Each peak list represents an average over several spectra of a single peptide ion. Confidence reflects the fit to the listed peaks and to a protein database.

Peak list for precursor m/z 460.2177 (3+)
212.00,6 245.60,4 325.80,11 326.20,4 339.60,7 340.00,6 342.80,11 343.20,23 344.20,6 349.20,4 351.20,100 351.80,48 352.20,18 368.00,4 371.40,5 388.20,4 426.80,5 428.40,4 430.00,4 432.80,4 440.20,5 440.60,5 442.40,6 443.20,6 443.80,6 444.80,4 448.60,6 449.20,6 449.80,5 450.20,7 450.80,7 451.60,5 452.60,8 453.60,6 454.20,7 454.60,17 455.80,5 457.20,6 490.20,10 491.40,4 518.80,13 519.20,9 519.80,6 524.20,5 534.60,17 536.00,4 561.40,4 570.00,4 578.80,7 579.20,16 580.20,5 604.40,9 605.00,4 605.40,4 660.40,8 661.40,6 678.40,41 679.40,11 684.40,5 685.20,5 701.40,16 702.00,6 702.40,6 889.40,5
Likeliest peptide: YGDQDVPNFPAR
How sure: 99%
Molecular formula: C61H87N17O20
Backbone bonds with an ion: 5 of 11
Residues whose order the peaks leave open: Y1-D5, P10-R12
Marked peaks: {"y3+": 343.20, "y4+": 490.20, "y5+": 604.40, "y6+": 701.40, "y6++": 351.20, "b5+": 579.20, "b6+": 678.40, "b8+": 889.40, "b9++": 518.80, "p-H2O+++": 454.60, "y4+ iso1": 491.40, "b5+ iso1": 580.20, "b6+ iso1": 679.40}

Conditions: The sample comes from Danio rerio. Fragmented by CID. Expect fragment mass errors of up to 0.5 m/z.